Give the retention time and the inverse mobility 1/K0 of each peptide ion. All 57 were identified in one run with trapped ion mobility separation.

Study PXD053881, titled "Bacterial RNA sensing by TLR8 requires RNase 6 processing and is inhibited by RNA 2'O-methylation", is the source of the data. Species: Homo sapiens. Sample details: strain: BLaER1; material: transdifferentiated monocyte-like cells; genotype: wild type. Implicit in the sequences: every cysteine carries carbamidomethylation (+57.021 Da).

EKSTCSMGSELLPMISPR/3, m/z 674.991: 75.6 min, 1/K0 0.906
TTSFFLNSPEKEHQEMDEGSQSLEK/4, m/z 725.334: 49.3 min, 1/K0 0.940
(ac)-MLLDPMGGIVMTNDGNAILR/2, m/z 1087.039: 94.0 min, 1/K0 1.222
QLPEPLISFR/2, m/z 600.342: 71.8 min, 1/K0 0.912
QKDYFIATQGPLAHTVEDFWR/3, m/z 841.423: 81.2 min, 1/K0 0.969
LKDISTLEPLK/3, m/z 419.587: 42.4 min, 1/K0 0.812
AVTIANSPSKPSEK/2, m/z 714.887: 9.7 min, 1/K0 1.018
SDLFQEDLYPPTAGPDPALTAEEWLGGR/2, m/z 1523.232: 91.4 min, 1/K0 1.476
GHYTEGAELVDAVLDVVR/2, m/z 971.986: 84.0 min, 1/K0 1.153
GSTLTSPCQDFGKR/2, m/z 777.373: 23.6 min, 1/K0 1.033
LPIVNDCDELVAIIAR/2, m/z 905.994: 86.3 min, 1/K0 1.150
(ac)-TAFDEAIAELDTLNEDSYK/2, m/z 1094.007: 89.6 min, 1/K0 1.199
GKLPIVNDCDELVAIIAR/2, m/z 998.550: 81.5 min, 1/K0 1.197
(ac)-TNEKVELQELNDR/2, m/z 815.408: 39.7 min, 1/K0 1.046
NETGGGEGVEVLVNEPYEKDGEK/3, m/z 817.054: 47.8 min, 1/K0 0.908
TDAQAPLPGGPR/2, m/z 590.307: 21.2 min, 1/K0 0.887
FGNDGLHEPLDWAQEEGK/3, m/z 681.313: 61.1 min, 1/K0 0.845
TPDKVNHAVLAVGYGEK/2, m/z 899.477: 27.1 min, 1/K0 1.120
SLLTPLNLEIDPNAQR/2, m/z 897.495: 81.2 min, 1/K0 1.111
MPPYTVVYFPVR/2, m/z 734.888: 76.3 min, 1/K0 0.989
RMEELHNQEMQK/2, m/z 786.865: 7.6 min, 1/K0 1.020
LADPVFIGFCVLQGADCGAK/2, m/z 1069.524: 89.0 min, 1/K0 1.213
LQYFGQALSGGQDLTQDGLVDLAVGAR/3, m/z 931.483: 87.5 min, 1/K0 1.138
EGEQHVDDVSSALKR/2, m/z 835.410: 19.6 min, 1/K0 1.059
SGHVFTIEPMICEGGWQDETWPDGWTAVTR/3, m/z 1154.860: 86.9 min, 1/K0 1.039
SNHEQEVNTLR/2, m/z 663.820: 7.6 min, 1/K0 0.953
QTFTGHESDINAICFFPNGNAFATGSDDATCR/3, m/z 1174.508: 78.5 min, 1/K0 1.049
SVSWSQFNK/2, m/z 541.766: 36.6 min, 1/K0 0.849
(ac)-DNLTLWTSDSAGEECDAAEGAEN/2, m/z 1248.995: 81.9 min, 1/K0 1.269
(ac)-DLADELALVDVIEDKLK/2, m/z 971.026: 94.1 min, 1/K0 1.232
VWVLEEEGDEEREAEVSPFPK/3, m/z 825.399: 71.0 min, 1/K0 0.948
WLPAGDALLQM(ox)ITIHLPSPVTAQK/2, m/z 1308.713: 89.9 min, 1/K0 1.518
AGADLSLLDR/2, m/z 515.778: 49.5 min, 1/K0 0.821
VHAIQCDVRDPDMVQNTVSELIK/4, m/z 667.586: 71.1 min, 1/K0 0.876
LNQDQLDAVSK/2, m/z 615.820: 24.5 min, 1/K0 0.912
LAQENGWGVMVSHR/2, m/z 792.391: 42.4 min, 1/K0 1.053
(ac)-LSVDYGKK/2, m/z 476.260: 17.2 min, 1/K0 0.831
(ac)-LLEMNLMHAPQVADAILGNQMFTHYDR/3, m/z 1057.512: 91.8 min, 1/K0 1.265
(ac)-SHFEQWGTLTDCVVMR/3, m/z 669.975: 76.3 min, 1/K0 0.912
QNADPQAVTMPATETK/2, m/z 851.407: 29.2 min, 1/K0 1.069
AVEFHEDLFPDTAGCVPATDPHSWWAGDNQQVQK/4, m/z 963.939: 78.6 min, 1/K0 0.923
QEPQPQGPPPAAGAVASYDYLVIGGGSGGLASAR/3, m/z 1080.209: 81.5 min, 1/K0 1.229
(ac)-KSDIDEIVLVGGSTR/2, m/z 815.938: 60.6 min, 1/K0 1.057
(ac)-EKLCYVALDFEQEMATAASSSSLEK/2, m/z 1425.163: 91.2 min, 1/K0 1.408
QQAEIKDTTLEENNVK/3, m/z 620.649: 21.3 min, 1/K0 0.890
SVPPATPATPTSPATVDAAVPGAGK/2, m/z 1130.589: 54.0 min, 1/K0 1.228
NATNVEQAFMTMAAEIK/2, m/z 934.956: 88.3 min, 1/K0 1.143
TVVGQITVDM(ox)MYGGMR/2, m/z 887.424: 66.8 min, 1/K0 1.085
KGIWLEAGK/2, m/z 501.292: 25.1 min, 1/K0 0.825
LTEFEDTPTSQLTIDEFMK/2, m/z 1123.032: 83.0 min, 1/K0 1.228
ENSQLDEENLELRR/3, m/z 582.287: 32.8 min, 1/K0 0.840
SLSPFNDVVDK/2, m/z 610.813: 51.9 min, 1/K0 0.888
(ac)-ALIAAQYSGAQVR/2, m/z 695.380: 50.7 min, 1/K0 1.021
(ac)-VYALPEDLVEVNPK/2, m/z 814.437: 83.5 min, 1/K0 1.070
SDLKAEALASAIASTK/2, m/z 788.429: 57.3 min, 1/K0 1.069
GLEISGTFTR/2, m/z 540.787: 45.8 min, 1/K0 0.877
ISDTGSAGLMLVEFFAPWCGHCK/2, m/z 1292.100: 91.9 min, 1/K0 1.499